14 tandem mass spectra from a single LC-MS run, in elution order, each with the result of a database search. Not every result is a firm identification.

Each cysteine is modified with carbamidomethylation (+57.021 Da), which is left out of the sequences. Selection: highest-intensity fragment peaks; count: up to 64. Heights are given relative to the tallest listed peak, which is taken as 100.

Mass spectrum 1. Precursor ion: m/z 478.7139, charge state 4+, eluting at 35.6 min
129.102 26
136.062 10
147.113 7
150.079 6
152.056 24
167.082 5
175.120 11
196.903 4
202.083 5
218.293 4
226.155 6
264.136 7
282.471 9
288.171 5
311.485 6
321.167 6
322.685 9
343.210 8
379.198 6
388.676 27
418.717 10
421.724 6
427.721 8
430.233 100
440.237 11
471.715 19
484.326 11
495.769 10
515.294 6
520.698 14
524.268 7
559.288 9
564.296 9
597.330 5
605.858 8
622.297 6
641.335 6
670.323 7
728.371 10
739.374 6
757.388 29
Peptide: RPDHSGGS[+79.9663]PSPPTSEPAR [70%]; or RPDHS[+79.9663]GGSPSPPTSEPAR [10%]; or RPDHSGGSPS[+79.9663]PPTSEPAR [5%]
Protein match: Smad nuclear-interacting protein 1 (SNIP1, Q8TAD8)
Position in protein: 45-62
Neutral mass: 1910.826 Da
Assigned peaks (top candidate):
- y1 +R, 175.12
- y3 +PA, 343.21
- y5 +SE, 559.29
- y7 +PT, 757.39
- y7²⁺, 379.20
- y8²⁺ +P, 427.72
- y7-H2O, 739.37
- y8-H2O²⁺, 418.72
- b8-H3PO4²⁺, 388.68
- b10-H2O²⁺, 520.70
- internal-SGG, 202.08

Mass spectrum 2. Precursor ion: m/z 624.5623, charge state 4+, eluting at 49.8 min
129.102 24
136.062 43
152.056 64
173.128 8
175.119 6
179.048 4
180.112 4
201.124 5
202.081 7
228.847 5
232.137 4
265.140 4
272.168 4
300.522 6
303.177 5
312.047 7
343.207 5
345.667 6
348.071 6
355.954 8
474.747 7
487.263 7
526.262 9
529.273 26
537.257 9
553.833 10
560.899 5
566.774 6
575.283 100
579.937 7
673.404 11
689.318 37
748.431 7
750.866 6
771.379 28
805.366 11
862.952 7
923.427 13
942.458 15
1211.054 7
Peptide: KPAS[+79.9663]PPLPATQQEKPSQTPEAGR [90%]
Precursor mass error: -0.6 ppm
Backbone bonds with an ion: 6 of 22
Protein match: Capping protein-inhibiting regulator of actin dynamics (CRACD, Q6ZU35)
Position in protein: 1039-1061
Neutral mass: 2494.220 Da
Assigned peaks:
- y1 +R, 175.12
- y2 +G, 232.14
- y3 +A, 303.18
- y5 +PE, 529.27
- y5²⁺, 265.14
- y9, 942.46
- b7, 771.38
- b7-H3PO4, 673.40

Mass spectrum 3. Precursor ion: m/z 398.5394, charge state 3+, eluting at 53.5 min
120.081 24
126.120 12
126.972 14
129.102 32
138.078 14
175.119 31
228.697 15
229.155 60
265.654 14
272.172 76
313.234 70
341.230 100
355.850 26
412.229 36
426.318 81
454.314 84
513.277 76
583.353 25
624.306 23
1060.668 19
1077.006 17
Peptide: RALLETAS[+79.9663]PR [98%]
Precursor mass error: -0.1 ppm
Backbone bonds with an ion: 5 of 9
Protein match: Centromere protein T (CENPT, Q96BT3)
Position in protein: 40-49
Neutral mass: 1192.596 Da
Assigned peaks:
- y1 +R, 175.12
- y2 +P, 272.17
- b3 +RAL, 341.23
- b4 +L, 454.31
- b5 +E, 583.35
- y4-H3PO4, 412.23
- y5-H3PO4, 513.28
- a3, 313.23
- a4, 426.32

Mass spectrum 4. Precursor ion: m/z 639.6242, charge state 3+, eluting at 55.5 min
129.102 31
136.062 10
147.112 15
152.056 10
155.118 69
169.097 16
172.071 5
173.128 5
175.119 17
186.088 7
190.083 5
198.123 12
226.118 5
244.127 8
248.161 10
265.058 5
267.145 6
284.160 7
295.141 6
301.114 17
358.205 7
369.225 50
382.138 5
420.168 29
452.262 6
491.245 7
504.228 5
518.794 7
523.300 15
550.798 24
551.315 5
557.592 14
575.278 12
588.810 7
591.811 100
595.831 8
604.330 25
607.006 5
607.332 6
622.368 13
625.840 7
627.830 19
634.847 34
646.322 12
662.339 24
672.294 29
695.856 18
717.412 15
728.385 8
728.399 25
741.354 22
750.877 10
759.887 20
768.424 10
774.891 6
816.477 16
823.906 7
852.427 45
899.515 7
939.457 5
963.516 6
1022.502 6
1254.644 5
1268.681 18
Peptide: IS[+79.9663]SKS[+79.9663]PGHM[+15.9949]VILDQTK [55%]; or ISS[+79.9663]KS[+79.9663]PGHM[+15.9949]VILDQTK [40%]
Protein match: SAFB-like transcription modulator (SLTM, Q9NWH9)
Position in protein: 549-564
Neutral mass: 1915.851 Da
Assigned peaks (top candidate):
- y1 +K, 147.11
- y2 +T, 248.16
- y4 +DQ, 491.25
- y5 +L, 604.33
- y6 +I, 717.41
- y7 +V, 816.48
- y8 +M[+15.9949], 963.52
- y9²⁺ +H, 550.80
- y11 +PG, 1254.64
- y11²⁺, 627.83
- y1-H2O, 129.10
- y3-H2O, 358.21
- y8-CH4SO, 899.52
- y9-CH4SO²⁺, 518.79
- y11-CH4SO²⁺, 595.83
- y12-H3PO4²⁺, 662.34

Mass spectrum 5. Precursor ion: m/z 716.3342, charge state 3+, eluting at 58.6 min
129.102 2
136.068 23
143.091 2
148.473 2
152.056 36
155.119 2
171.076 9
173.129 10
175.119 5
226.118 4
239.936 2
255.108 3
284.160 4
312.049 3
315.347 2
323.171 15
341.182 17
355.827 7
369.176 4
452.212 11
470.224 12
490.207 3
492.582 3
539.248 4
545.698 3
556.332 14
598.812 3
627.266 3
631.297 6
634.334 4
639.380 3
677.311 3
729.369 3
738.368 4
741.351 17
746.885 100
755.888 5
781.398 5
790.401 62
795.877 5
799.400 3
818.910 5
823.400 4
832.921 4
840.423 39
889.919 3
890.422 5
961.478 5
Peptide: [-17.0265]-QGSITSPQANEQSVT[+79.9663]PQRR [75%]; or [-17.0265]-QGSITSPQANEQS[+79.9663]VTPQRR [10%]
Protein match: Serine/arginine repetitive matrix protein 2 (SRRM2, Q9UQ35)
Position in protein: 852-870
Neutral mass: 2145.981 Da
Assigned peaks (top candidate):
- y1 +R, 175.12
- y4 +PQR, 556.33
- y13²⁺, 795.88
- y15²⁺ +TS, 889.92
- b4, 369.18
- b5 +T, 470.22
- y5-H3PO4, 639.38
- y10-H3PO4²⁺, 598.81
- y11-H3PO4²⁺, 634.33
- y13-H3PO4²⁺, 746.89
- y14-H3PO4²⁺, 790.40
- b5-H2O, 452.21
- b6-H2O, 539.25
- a4, 341.18
- internal-PQ, 226.12
- y15²⁺ 13C, 890.42

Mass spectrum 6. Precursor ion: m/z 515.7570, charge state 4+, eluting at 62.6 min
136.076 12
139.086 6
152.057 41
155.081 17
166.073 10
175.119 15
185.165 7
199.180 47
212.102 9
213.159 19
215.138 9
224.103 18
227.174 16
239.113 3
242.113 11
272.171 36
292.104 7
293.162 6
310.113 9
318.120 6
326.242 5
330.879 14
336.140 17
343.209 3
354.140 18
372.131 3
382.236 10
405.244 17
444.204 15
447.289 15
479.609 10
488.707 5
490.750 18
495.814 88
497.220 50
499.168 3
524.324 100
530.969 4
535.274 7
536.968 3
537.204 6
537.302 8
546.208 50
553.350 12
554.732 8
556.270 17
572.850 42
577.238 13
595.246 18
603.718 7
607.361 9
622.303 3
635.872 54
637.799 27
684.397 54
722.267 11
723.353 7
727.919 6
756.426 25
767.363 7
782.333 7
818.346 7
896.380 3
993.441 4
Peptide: DTHPGSPGS[+79.9663]PGPALRPLPAR [98%]
Precursor mass error: -0.6 ppm
Backbone bonds with an ion: 9 of 19
Protein match: Zinc finger protein 444 (ZNF444, Q8N0Y2)
Position in protein: 227-246
Neutral mass: 2058.999 Da
Assigned peaks:
- y1 +R, 175.12
- y3 +PA, 343.21
- y5 +PL, 553.35
- y8²⁺ +ALR, 447.29
- y9²⁺ +P, 495.81
- y9³⁺, 330.88
- y10²⁺ +G, 524.32
- y11²⁺ +P, 572.85
- y11³⁺, 382.24
- b3 +DTH, 354.14
- b6 +PGS, 595.25
- y12-H3PO4²⁺, 607.36
- y13-H3PO4²⁺, 635.87
- y14-H3PO4²⁺, 684.40
- y15-H3PO4²⁺, 727.92
- y16-H3PO4²⁺, 756.43
- b6-H2O, 577.24
- b9-H3PO4, 818.35
- internal-PG, 155.08
- internal-PGS-H2O, 224.10
- internal-TH, 239.11
- internal-PGS, 242.11

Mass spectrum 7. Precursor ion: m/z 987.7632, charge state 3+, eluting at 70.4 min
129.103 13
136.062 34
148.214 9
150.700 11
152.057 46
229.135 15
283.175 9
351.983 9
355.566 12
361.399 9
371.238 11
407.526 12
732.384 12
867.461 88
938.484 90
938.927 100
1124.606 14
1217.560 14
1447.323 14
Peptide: LTRYS[+79.9663]QGDDDGSSSSGGSSVAGSQSTLFK [10%]; or LTRYSQGDDDGS[+79.9663]SSSGGSSVAGSQSTLFK [10%]; or LTRYSQGDDDGSSSS[+79.9663]GGSSVAGSQSTLFK [10%]; or LTRYSQGDDDGSSS[+79.9663]SGGSSVAGSQSTLFK [10%]
Neutral mass: 2960.268 Da
Assigned peaks (top candidate):
- y8, 867.46
- y9 +A, 938.48
- y11 +SV, 1124.61
- b3 +LTR, 371.24
- y1-H2O, 129.10

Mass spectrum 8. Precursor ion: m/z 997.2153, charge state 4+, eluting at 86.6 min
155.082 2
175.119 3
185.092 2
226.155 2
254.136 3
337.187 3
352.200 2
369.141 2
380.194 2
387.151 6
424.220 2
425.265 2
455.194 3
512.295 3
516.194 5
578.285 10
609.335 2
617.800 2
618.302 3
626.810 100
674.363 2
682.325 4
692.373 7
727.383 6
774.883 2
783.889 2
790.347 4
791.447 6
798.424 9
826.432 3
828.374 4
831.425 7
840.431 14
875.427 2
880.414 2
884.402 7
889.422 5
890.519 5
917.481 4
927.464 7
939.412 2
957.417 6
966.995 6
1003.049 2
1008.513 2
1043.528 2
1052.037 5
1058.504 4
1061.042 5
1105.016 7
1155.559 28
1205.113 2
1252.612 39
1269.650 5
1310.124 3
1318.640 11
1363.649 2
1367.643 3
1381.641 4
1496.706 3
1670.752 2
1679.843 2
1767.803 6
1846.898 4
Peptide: NS[+79.9663]PVTKT[+79.9663]PPRDLPTIPGVTSPSSDEPPMEASQSHLR [85%]
Precursor mass error: -0.2 ppm
Backbone bonds with an ion: 13 of 35
Protein match: Eukaryotic translation initiation factor 4E-binding protein 1 (EIF4EBP1, Q13541)
Position in protein: 64-99
Neutral mass: 3984.832 Da
Assigned peaks:
- y1 +R, 175.12
- y3 +HL, 425.27
- y4 +S, 512.30
- y6 +SQ, 727.38
- y7 +A, 798.42
- y8 +E, 927.46
- y9 +M, 1058.50
- y10 +P, 1155.56
- y10²⁺, 578.29
- y11 +P, 1252.61
- y11²⁺, 626.81
- y12 +E, 1381.64
- y15 +SSD, 1670.75
- y16 +P, 1767.80
- y16²⁺, 884.40
- y21²⁺, 1105.02
- b15²⁺, 889.42
- b25²⁺, 1367.64
- y11-H2O²⁺, 617.80
- y11-NH3²⁺, 618.30
- y12-H2O, 1363.65
- y12-H2O²⁺, 682.33
- b4-H3PO4, 380.19
- b6-H3PO4, 609.34
- b7-H3PO4, 790.35
- b14-H3PO4²⁺, 783.89
- b15-H3PO4, 1679.84
- b15-H3PO4²⁺, 840.43
- b15-H2O²⁺, 880.41
- b17-H3PO4²⁺, 917.48
- b18-H3PO4²⁺, 967.00
- b20-H3PO4²⁺, 1061.04
- b25-H3PO4²⁺, 1318.64
- internal-PG, 155.08
- internal-SP, 185.09
- internal-PSSD, 387.15
- internal-EPPM, 455.19
- internal-PSSDE, 516.19

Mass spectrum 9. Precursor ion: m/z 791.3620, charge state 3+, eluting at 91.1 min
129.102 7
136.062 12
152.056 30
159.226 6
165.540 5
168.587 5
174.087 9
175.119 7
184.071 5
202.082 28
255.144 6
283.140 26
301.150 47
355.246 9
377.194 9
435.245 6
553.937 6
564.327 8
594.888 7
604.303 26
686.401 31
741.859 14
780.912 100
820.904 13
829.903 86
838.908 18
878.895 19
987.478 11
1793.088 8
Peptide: NSVLSDPGLDS[+79.9663]PRTS[+79.9663]PVIMAR [80%]; or NSVLSDPGLDS[+79.9663]PRT[+79.9663]SPVIMAR [10%]
Protein match: Rho guanine nucleotide exchange factor 11 (ARHGEF11, O15085)
Position in protein: 241-261
Neutral mass: 2371.064 Da
Assigned peaks (top candidate):
- y1 +R, 175.12
- y3 +MA, 377.19
- y6 +PVI, 686.40
- y10²⁺, 604.30
- y15²⁺, 878.90
- b2 +NS, 202.08
- b3 +V, 301.15
- y15-H3PO4²⁺, 829.90
- y18-H3PO4²⁺, 987.48
- b2-H2O, 184.07
- b3-H2O, 283.14
- a2, 174.09

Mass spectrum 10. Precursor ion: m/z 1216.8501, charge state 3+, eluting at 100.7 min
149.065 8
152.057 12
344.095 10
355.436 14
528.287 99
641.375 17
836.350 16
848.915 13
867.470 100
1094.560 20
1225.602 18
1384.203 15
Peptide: GAEQDNPNQYSWGENYAGSSGLMSAS[+79.9663]PELGPAQR [45%]; or GAEQDNPNQYSWGENYAGSSGLMS[+79.9663]ASPELGPAQR [10%]
Neutral mass: 3647.528 Da
Assigned peaks (top candidate):
- y5, 528.29
- y6 +L, 641.38
- y8 +PE, 867.47
- y11-H3PO4, 1094.56
- y12-H3PO4, 1225.60

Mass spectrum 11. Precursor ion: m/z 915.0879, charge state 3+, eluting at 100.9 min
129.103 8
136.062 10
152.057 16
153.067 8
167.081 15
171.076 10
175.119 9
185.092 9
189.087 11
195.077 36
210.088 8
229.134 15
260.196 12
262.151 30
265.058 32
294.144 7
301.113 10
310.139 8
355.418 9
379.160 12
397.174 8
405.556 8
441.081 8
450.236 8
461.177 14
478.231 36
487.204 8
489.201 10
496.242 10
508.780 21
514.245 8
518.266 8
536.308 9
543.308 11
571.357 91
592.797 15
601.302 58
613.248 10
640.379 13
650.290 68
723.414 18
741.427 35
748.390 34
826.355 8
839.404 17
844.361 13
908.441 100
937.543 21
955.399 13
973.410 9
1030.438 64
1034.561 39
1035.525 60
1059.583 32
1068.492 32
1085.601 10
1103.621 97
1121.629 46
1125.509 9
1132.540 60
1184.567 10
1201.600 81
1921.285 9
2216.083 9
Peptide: EPTSVSENEGISTIPS[+79.9663]PVTS[+79.9663]PVLSR [90%]
Precursor mass error: +0.6 ppm
Backbone bonds with an ion: 9 of 24
Protein match: Phospholipase DDHD1 (DDHD1, Q8NEL9)
Position in protein: 708-732
Neutral mass: 2742.242 Da
Assigned peaks:
- y1 +R, 175.12
- y2 +S, 262.15
- y5 +PVL, 571.36
- y7 +TS[+79.9663], 839.40
- y9 +PV, 1035.53
- y9²⁺, 518.27
- y11²⁺ +PS[+79.9663], 650.29
- b8, 844.36
- b9 +E, 973.41
- b10 +G, 1030.44
- y6-H3PO4, 640.38
- y7-H3PO4, 741.43
- y9-H3PO4, 937.54
- y11-H3PO4, 1201.60
- y11-H3PO4²⁺, 601.30
- b3-H2O, 310.14
- b4-H2O, 397.17
- b5-H2O, 496.24
- b8-H2O, 826.36
- b9-H2O, 955.40
- b11-H2O, 1125.51
- internal-TS-H2O, 171.08
- internal-TS, 189.09
- internal-PS[+79.9663], 265.06
- internal-NEG, 301.11
- internal-PS[+79.9663]PV, 461.18

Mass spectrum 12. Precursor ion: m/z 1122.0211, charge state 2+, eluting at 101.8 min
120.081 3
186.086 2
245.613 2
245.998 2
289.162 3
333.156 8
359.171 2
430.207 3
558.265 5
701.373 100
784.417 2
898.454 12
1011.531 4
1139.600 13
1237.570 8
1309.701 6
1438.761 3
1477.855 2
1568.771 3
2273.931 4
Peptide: FGQAATMEGIGAIGGT[+79.9663]PPAFNR [90%]
Precursor mass error: +1.5 ppm
Backbone bonds with an ion: 4 of 21
Protein match: Non-POU domain-containing octamer-binding protein (NONO, Q15233)
Position in protein: 435-456
Neutral mass: 2242.028 Da
Assigned peaks:
- y2 +NR, 289.16
- y6, 701.37
- y12, 1237.57
- b3 +FGQ, 333.16
- y7-H3PO4, 784.42
- y9-H3PO4, 898.45
- y10-H3PO4, 1011.53
- y12-H3PO4, 1139.60
- y14-H3PO4, 1309.70
- y15-H3PO4, 1438.76
- b6-H2O, 558.27
- internal-GQ, 186.09
- internal-PAFN, 430.21
- imm. F, 120.08

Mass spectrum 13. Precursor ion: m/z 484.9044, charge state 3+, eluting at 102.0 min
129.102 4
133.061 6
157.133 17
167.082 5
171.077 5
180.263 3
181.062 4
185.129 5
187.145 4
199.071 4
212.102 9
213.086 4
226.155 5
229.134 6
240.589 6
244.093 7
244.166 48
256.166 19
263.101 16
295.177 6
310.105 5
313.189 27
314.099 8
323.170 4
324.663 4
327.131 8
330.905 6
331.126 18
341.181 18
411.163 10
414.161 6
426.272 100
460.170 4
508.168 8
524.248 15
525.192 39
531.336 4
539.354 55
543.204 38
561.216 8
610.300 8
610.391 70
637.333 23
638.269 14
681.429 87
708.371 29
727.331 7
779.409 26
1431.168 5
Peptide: ESDQTLAALLS[+79.9663]PK [99%]
Precursor mass error: +0.3 ppm
Backbone bonds with an ion: 8 of 12
Protein match: Protein SON (SON, P18583)
Position in protein: 1687-1699
Neutral mass: 1451.691 Da
Assigned peaks:
- y2 +PK, 244.17
- y3 +S[+79.9663], 411.16
- y4 +L, 524.25
- y5 +L, 637.33
- y6 +A, 708.37
- y7 +A, 779.41
- b4, 460.17
- b5 +T, 561.22
- y1-H2O, 129.10
- y2-H2O, 226.16
- y3-H3PO4, 313.19
- y4-H3PO4, 426.27
- y5-H3PO4, 539.35
- y6-H3PO4, 610.39
- y7-H3PO4, 681.43
- y11-NH3²⁺, 610.30
- b2-H2O, 199.07
- b3-H2O, 314.10
- b5-H2O, 543.20
- b7-H2O, 727.33
- internal-LA-CO, 157.13
- internal-LA, 185.13
- internal-DQ, 244.09
- internal-LAA, 256.17
- internal-SDQ, 331.13

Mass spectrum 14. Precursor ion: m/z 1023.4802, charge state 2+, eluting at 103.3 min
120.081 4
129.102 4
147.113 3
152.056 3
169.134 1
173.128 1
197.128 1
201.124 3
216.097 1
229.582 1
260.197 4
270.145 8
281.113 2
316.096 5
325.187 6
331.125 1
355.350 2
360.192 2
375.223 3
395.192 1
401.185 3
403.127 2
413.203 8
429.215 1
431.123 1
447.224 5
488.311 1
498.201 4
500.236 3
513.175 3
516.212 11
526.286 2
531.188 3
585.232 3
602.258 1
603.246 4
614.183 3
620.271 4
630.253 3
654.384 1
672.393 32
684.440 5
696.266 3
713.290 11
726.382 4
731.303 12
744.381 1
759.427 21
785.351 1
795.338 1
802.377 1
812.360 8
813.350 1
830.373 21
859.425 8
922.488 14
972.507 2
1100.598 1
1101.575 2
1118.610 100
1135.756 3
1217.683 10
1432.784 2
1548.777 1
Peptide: SLS[+79.9663]MDSQVPVYSPSIDLK [90%]; or S[+79.9663]LSMDSQVPVYSPSIDLK [5%]
Precursor mass error: +1.5 ppm
Backbone bonds with an ion: 11 of 17
Protein match: Zinc finger and BTB domain-containing protein 21 (ZBTB21, Q9ULJ3)
Position in protein: 343-360
Neutral mass: 2044.946 Da
Assigned peaks (top candidate):
- y1 +K, 147.11
- y2 +L, 260.20
- y3 +D, 375.22
- y4 +I, 488.31
- y6 +PS, 672.39
- y7 +S, 759.43
- y8 +Y, 922.49
- y10 +PV, 1118.61
- y11 +V, 1217.68
- y13 +SQ, 1432.78
- b2 +SL, 201.12
- b5 +S[+79.9663]MD, 614.18
- y1-H2O, 129.10
- y6-H2O, 654.38
- y10-H2O, 1100.60
- y10-NH3, 1101.58
- b3-H3PO4, 270.15
- b4-H3PO4, 401.19
- b5-H3PO4, 516.21
- b6-H3PO4, 603.25
- b7-H3PO4, 731.30
- b8-H3PO4, 830.37
- a2, 173.13
- internal-VP-CO, 169.13
- internal-VP, 197.13
- internal-SQ, 216.10
- internal-QVP, 325.19
- internal-DSQ, 331.13
- internal-PVY, 360.19
- internal-PSID, 413.20
- internal-PVYS, 447.22
- internal-PSIDL, 526.29

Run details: Sample origin: Homo sapiens. Recorded for this sample: strain: Nalm-6; material: leukaemia cells isolated from co-culture; health: acute lymphoblastic leukaemia; medium: RPMI 1640 with 10% FBS; extract: phosphopeptides (TiO2 enrichment). Digestion was done with trypsin. Spectrometer: Q Exactive.